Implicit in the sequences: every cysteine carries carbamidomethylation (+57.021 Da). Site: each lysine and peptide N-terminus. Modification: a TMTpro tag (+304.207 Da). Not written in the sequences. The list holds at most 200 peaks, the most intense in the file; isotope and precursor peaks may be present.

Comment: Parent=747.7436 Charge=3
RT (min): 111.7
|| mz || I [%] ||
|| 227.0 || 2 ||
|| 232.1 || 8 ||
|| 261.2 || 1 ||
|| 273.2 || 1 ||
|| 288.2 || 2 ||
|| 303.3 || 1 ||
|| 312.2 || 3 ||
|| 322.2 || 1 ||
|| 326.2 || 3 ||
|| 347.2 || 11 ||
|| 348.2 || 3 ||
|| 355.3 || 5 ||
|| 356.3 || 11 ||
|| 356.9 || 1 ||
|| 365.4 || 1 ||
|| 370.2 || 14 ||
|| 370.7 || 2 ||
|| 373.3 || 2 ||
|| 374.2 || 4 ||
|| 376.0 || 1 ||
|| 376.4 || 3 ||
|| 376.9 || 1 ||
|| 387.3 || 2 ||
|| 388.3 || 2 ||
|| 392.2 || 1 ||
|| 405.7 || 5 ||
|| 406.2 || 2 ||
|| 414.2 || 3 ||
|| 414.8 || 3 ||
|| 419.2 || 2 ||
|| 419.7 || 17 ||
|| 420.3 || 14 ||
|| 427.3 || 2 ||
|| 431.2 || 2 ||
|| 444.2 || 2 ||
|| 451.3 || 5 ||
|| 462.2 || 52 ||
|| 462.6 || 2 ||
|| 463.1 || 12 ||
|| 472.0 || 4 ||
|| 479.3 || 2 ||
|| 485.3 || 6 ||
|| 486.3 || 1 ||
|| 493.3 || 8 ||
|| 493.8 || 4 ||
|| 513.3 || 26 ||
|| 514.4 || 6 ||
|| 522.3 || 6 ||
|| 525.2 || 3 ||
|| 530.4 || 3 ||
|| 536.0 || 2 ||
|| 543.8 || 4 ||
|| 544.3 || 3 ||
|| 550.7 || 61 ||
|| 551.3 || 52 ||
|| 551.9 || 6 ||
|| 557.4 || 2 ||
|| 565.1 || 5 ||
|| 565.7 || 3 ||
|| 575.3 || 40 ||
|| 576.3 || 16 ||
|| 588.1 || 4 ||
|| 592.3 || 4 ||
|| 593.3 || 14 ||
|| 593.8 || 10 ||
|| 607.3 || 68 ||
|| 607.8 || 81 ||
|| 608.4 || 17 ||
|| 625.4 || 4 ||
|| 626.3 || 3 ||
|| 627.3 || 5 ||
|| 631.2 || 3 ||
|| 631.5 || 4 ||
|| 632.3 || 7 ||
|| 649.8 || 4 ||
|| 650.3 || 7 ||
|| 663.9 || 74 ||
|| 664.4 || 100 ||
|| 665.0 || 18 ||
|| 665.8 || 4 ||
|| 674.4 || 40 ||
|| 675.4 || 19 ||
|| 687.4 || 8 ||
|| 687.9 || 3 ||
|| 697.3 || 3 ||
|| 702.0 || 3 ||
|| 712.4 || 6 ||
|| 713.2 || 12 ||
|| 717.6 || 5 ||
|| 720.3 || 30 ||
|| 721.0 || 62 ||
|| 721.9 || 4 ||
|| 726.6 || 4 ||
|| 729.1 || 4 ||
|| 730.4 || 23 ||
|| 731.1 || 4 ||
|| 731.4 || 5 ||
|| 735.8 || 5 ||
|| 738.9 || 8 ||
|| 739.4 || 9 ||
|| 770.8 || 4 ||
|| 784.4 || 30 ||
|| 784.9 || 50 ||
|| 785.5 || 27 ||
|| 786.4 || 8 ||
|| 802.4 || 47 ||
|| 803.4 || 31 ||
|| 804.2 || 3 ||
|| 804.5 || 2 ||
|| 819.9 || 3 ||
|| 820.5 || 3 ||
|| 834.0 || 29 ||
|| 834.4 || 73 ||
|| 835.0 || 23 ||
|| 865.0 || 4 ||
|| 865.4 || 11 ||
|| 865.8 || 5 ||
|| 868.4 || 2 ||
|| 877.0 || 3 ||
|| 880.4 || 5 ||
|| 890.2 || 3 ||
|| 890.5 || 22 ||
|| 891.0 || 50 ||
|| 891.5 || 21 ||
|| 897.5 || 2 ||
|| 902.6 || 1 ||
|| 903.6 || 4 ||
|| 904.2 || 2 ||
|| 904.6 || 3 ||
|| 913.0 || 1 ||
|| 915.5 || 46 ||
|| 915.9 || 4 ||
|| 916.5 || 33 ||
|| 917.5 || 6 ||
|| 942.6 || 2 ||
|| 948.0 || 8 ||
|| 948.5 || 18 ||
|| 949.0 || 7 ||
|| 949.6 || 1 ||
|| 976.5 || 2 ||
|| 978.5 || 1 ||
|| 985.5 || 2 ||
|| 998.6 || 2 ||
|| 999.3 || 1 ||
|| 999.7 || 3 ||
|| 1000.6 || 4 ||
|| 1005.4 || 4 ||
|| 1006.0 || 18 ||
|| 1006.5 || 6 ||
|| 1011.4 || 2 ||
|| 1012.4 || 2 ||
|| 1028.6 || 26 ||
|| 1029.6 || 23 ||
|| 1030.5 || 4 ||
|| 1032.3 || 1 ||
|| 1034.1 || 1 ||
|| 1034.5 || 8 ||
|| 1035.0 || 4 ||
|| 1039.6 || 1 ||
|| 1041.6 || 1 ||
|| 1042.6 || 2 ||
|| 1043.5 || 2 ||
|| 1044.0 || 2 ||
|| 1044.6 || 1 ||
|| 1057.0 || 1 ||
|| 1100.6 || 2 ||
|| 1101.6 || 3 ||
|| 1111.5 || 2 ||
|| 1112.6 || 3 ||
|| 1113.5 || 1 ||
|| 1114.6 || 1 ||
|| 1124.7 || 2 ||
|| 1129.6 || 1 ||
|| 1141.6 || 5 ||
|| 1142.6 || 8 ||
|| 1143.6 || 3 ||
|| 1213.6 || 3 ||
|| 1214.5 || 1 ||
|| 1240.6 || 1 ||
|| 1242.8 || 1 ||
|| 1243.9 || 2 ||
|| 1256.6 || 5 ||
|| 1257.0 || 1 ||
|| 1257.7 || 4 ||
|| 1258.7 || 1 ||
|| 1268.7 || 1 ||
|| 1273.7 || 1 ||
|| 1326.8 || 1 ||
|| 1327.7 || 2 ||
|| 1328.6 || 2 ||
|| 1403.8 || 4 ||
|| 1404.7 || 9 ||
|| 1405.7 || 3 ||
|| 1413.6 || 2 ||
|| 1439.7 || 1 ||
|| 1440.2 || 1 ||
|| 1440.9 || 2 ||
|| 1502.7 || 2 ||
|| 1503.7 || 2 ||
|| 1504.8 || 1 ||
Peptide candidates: {"AHPEVFDILLQVLDDGR": "50%", "AHPEVFDLLLQVLDDGR": "50%"}
Precursor neutral mass: 2240.209 Da
Fragment ions for the leading candidate: y2 at 232.1, y3 at 347.2, y4 at 462.2, y5 at 575.3, y6 at 674.4, y7 at 802.4, y8 at 915.5, y9 at 1028.6, y10 at 1141.6, y11 at 1256.6, y12 at 1403.8, y15^2 at 865.4, b2 at 513.3, b4 at 739.4, b4^2 at 370.2, b5^2 at 419.7, b7^2 at 550.7, b8 at 1213.6, b8^2 at 607.8, b9^2 at 664.4, b10^2 at 720.3, b11^2 at 784.9, b12^2 at 834.4, b13^2 at 890.5, b14^2 at 948.0, b15^2 at 1006.0, b16^2 at 1034.5, b3-H2O at 592.3, b5-H2O at 820.5, a2 at 485.3, b2 M+1 at 514.4, y5 M+1 at 576.3, y6 M+1 at 675.4, b8 M+1 at 1214.5

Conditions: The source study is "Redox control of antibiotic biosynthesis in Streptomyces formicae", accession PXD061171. The biological source of the sample is Streptomyces formicae. The protein sample was treated with trypsin for digestion. Acquisition details: instrument Orbitrap Eclipse, fragmentation CID. MS2 resolution: low (0.5 m/z tolerance).